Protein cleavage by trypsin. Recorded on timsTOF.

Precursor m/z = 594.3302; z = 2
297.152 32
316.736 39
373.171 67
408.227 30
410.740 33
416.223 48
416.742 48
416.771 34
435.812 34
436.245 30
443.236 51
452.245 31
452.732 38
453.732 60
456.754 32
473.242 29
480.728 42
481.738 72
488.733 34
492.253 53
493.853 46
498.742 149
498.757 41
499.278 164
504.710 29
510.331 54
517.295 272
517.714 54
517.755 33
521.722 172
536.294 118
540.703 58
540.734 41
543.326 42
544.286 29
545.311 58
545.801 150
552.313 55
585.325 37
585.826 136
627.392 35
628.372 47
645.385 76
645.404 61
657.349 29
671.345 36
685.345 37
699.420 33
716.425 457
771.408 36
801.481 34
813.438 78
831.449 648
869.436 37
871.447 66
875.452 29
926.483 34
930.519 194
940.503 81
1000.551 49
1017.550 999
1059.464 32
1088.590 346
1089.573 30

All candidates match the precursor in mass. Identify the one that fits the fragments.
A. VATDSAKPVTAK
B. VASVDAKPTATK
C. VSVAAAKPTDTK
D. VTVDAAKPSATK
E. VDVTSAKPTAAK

B
How many b and y ions match? 3 for A, 8 for B, 5 for C, 2 for D and 1 for E.

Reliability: very strong
Peak identities: internal ASVD 373.17, y9-18(2+) 456.75, y5 517.30, precursor-18(2+) 585.33, y6 645.39, y7 716.43, y8-18 813.44, y8 831.45, y9 930.52, b10 940.50, y10 1017.55, y11 1088.59